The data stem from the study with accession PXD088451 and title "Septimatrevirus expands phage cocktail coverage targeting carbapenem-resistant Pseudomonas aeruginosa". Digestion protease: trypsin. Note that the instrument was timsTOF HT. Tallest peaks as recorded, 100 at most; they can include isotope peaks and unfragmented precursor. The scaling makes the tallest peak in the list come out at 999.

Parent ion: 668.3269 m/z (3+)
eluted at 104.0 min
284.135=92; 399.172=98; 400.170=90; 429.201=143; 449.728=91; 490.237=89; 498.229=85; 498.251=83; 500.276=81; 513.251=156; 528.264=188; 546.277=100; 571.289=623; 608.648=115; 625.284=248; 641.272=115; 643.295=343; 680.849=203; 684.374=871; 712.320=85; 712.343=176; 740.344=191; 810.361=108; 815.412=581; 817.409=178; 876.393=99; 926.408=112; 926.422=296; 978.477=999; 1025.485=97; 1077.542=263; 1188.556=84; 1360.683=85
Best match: VDVDVDPWVYMIGFGYK
Confidence in the match: 0.99
Modifications: none
Error: +2.1 ppm
Explained intensity: 73%
Bond coverage: 9 of 16
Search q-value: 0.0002
Order taken from the database: V1-D4, G13-K17
Fragment ions: 571.289 y5, 684.374 y6, 815.412 y7, 978.477 y8, 1077.542 y9, 1360.683 y11, 680.849 y11^2, 429.201 b4, 528.264 b5, 643.295 b6, 740.344 b7, 926.422 b8, 1025.485 b9, 1188.556 b10, 625.284 b6-H2O